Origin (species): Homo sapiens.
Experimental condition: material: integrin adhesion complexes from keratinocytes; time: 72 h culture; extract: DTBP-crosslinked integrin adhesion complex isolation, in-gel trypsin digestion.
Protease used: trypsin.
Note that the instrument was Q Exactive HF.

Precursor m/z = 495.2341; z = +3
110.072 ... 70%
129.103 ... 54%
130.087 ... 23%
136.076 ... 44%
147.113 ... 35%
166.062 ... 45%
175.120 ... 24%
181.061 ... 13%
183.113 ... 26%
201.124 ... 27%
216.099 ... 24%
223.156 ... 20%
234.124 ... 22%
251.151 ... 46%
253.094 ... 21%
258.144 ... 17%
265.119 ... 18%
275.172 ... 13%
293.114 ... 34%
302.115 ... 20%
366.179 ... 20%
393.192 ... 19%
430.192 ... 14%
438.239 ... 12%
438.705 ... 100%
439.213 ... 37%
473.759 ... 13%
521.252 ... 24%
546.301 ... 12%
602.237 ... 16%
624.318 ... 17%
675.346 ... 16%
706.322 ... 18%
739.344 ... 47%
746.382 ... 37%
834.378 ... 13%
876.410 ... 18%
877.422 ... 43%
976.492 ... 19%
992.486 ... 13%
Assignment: SQYEVMAEQN[Deamidated]RK
ID confidence: favoured
Competing matches: SQYEVMAEQ[Deamidated]NRK [outside chance]
Same sequence; the site is what is uncertain.
Protein: Keratin, type I cytoskeletal 19 (KRT19, P08727)
Location: 254-265
Taxon: Homo sapiens
Matched peaks (first sequence): y1 at 147.113, y4 at 546.301, y5 at 675.346, y6 at 746.382, y7 at 877.422, y7 2+ at 439.213, y8 at 976.492, b2 at 216.099, y1-H2O at 129.103, y1-NH3 at 130.087, imm. Y at 136.076